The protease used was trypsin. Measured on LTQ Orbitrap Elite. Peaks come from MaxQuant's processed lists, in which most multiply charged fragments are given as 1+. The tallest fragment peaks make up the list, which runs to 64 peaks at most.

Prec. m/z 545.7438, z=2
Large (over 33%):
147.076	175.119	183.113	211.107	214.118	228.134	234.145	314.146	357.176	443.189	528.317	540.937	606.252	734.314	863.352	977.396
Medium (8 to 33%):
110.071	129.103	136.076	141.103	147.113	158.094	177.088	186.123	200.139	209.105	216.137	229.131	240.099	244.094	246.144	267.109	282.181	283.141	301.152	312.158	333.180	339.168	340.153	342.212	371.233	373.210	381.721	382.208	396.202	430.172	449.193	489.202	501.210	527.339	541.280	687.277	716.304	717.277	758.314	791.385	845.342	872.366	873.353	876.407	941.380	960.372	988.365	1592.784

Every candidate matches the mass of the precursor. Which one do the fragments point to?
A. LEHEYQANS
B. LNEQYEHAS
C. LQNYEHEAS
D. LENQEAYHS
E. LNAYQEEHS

Selected: B, LNEQYEHAS.

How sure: 99%
Peak annotations: 110.07 is imm H, 136.08 is imm Y, 177.09 is y2+, 200.14 is a2+, 209.11 is internal-HA, 211.11 is b2-NH3+, 228.13 is b2+, 244.09 is internal-NE, 267.11 is internal-EH, 314.15 is y3+, 339.17 is b3-H2O+, 340.15 is b3-NH3+, 357.18 is b3+, 430.17 is internal-YEH, 443.19 is y4+, 449.19 is b7-NH3++, 489.20 is y8++, 501.21 is internal-YEHA, 606.25 is y5+, 716.30 is y6-H2O+, 717.28 is y6-NH3+, 734.31 is y6+, 845.34 is y7-H2O+, 863.35 is y7+, 960.37 is y8-NH3+, 977.40 is y8+